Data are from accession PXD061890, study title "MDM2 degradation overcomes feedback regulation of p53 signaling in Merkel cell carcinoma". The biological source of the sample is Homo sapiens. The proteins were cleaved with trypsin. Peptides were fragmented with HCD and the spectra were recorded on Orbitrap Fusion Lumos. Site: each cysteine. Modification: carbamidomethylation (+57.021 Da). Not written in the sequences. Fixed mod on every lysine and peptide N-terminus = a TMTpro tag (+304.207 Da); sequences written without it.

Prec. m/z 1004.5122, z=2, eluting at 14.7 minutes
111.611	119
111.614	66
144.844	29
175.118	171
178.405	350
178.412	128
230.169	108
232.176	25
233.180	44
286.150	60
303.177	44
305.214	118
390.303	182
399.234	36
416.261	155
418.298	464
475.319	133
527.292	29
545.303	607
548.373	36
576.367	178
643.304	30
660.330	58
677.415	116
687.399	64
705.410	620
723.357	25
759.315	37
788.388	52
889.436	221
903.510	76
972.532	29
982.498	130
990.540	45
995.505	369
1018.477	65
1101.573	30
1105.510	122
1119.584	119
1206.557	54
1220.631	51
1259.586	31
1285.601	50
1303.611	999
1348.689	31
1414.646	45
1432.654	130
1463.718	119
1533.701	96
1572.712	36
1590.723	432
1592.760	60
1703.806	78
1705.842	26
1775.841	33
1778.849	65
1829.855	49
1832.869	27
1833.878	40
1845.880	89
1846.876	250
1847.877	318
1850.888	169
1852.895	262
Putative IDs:
1. LGTEPTSETQDELQR (0.99)
Modifications: only the fixed ones; Precursor mass error: +0.9 ppm; Share of listed intensity explained: 72%; Cleavages seen: 14 of 14; Protein: Nuclear valosin-containing protein-like (NVL, O15381); Residues whose order the peaks leave open: none
Marked peaks:
y1	175.118
y2	303.177
y3	416.261
y4	545.303
y5	660.330
y6	788.388
y7	889.436
y8	1018.477
y9	1105.510
y10	1206.557
y11	1303.611
y12	1432.654
y13	1533.701
y14	1590.723
b1	418.298
b2	475.319
b3	576.367
b4	705.410
b6	903.510
b7	990.540
b8	1119.584
b9	1220.631
b10	1348.689
b11	1463.718
b12	1592.760
b13	1705.842
y2-NH3	286.150
y3-NH3	399.234
y4-H2O	527.292
y5-NH3	643.304
y11-H2O	1285.601
y12-H2O	1414.646
y14-H2O	1572.712
b4-H2O	687.399
b7-H2O	972.532
b8-H2O	1101.573
a1	390.303
a3	548.373
a4	677.415
p-H2O++	995.505
intact tag	305.214